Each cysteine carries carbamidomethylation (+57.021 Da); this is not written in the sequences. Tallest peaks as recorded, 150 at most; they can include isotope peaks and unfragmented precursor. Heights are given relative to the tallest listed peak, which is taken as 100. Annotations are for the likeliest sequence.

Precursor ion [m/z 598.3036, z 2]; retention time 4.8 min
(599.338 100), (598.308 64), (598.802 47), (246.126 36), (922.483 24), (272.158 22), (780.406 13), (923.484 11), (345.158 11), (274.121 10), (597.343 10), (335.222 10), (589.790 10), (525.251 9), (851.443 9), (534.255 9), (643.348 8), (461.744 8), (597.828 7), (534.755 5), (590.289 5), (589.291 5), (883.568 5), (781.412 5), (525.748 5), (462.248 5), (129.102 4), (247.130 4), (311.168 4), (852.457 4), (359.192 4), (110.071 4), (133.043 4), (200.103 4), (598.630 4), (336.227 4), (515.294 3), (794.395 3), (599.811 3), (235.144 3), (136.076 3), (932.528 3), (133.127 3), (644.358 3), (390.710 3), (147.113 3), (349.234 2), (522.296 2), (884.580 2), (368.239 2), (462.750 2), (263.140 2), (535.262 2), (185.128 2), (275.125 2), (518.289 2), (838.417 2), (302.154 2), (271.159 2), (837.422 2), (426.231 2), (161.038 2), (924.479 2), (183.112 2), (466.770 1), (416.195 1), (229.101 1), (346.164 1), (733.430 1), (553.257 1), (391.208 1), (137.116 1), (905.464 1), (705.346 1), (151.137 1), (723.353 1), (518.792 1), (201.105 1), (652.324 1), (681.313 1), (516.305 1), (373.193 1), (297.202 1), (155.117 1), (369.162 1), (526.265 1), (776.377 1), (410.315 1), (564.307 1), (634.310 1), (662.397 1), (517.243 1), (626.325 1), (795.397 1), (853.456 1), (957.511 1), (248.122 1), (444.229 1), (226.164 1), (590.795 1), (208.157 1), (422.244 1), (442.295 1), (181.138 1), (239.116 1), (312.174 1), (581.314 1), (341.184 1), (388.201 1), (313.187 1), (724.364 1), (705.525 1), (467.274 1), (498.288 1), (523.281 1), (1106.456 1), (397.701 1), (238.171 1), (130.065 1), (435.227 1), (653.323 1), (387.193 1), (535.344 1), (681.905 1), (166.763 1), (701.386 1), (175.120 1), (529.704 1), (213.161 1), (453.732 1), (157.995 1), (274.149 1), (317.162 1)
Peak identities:
147.113,y1
359.192,y3
515.294,y4
643.348,y5
780.406,y6
390.710,y6++
851.443,y7
426.231,y7++
922.483,y8
461.744,y8++
518.289,y9++
274.121,b2
345.158,b3
416.195,b4
553.257,b5
681.313,b6
837.422,b7
525.251,b9++
129.102,y1-H2O
341.184,y3-H2O
626.325,y5-NH3
905.464,y8-NH3
133.043,a1
246.126,a2
317.162,a3
388.201,a4
653.323,a6
589.291,precursor-H2O++
589.790,precursor-NH3++
598.308,precursor++
185.128,int. IA
110.071,immonium H
247.130,a2 13C
275.125,b2 13C
346.164,b3 13C
391.208,y6++ 13C
462.248,y8++ 13C
462.750,y8++ 13C2
518.792,y9++ 13C
525.748,b9++ 13C
590.289,precursor-NH3++ 13C
590.795,precursor-NH3++ 13C2
781.412,y6 13C
923.484,y8 13C
Best match: CIAAHQRPDK [high]
Modified residues: only the fixed ones | Chemical formula: C49H82N18O15S | Monoisotopic mass: 1194.5928 Da | Share of listed intensity explained: 47% | Bond coverage: 8 of 9 | Protein: Queuine tRNA-ribosyltransferase catalytic subunit 1 (QTRT1, Q9BXR0) | Neutral mass: 1194.593 Da | Stretches of unproven order: P8-D9

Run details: Material from Homo sapiens was analysed. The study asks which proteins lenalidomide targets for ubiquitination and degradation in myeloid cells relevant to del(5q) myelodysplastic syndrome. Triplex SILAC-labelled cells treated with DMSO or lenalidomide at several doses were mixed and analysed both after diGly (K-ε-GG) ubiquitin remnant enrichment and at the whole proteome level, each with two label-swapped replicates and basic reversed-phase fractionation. Sample details: extract: whole proteome; method: triplex SILAC (light/medium/heavy), basic reversed-phase fractionation, Q Exactive; silac mix: light lenalidomide 1 uM, medium lenalidomide 10 uM, heavy DMSO; fraction: 11. Proteins were cut into peptides with trypsin. Fragmentation was carried out by HCD.